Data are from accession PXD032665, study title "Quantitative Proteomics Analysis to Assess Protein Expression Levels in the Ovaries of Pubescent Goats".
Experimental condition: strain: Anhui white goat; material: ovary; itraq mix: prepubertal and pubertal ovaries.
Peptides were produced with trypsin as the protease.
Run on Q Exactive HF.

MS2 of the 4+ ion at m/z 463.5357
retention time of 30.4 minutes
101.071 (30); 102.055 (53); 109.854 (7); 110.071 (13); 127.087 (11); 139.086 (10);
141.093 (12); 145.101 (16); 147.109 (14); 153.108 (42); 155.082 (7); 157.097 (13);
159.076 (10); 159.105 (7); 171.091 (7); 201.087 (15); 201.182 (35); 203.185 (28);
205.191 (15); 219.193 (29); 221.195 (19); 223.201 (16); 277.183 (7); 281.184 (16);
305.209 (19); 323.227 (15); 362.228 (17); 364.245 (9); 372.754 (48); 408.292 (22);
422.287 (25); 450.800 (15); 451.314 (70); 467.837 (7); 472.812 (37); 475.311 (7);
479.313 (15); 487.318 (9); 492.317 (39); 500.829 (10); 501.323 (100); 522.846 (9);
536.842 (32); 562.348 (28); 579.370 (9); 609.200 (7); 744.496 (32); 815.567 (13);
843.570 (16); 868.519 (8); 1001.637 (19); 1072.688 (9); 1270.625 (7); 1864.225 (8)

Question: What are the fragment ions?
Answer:
imm(Q) 101.071
imm(E) 102.055
int. TG 159.076
int. AE 201.087
cleaved tag 305.209
b_4-NH3++ 364.245
b_4++ 372.754
b_5++ 422.287
y_1 451.314
b_6++ 472.812
b_7-H2O++ 492.317
b_7++ 501.323
b_8++ 536.842
y_2-NH3 562.348
y_2 579.370
b_4 744.496
b_5 843.570
b_7 1001.637
b_8 1072.688

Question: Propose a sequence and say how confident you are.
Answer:
1. (itraq8)-RIVAVTGAEAQK(itraq8), 0.99

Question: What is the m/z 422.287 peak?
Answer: The peak at m/z 422.287 belongs to b_5++, i.e. the first 5 residues (RIVAV), charge 2+.